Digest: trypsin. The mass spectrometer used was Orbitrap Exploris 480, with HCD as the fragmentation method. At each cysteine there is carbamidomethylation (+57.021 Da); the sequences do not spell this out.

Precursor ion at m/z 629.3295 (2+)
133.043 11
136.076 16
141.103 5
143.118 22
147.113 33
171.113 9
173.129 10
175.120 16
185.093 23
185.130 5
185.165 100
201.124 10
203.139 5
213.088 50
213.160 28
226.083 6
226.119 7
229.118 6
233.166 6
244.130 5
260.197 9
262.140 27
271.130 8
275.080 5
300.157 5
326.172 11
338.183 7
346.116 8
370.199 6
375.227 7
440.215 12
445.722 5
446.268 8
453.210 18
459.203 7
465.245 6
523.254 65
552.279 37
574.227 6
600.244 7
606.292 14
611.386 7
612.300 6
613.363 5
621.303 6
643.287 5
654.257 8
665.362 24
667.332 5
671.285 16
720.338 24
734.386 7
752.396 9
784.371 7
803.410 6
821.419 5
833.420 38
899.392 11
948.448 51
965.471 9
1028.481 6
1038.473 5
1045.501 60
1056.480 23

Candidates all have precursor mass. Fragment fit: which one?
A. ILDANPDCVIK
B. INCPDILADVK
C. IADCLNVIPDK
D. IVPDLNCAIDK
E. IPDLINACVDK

D.

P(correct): 99%
Identified fragments:
| m/z | ion |
|---|---|
| 133.043 | imm(C(cam)) |
| 147.113 | y1 |
| 185.093 | int(PD-CO) |
| 185.130 | int(AI) |
| 185.165 | a2 |
| 213.088 | int(PD) |
| 213.160 | b2 |
| 229.118 | int(DL) |
| 244.130 | y2-H2O |
| 262.140 | y2 |
| 275.080 | int(NC) |
| 300.157 | int(AID) |
| 326.172 | int(PDL) |
| 346.116 | int(NCA) |
| 375.227 | y3 |
| 440.215 | int(PDLN) |
| 459.203 | int(LNCA) |
| 523.254 | y9²⁺ |
| 600.244 | int(PDLNC) |
| 606.292 | y5 |
| 671.285 | int(PDLNCA) |
| 720.338 | y6 |
| 833.420 | y7 |
| 948.448 | y8 |
| 1028.481 | y9-NH3 |
| 1045.501 | y9 |
Apparently also in the isolation window: SIHDVISSCGIA (2+, m/z 629.81): b2 201.124, y2 203.139, b3 338.183, b4 453.210, b5 552.279, b6 665.362, b7 752.396, b10 1056.480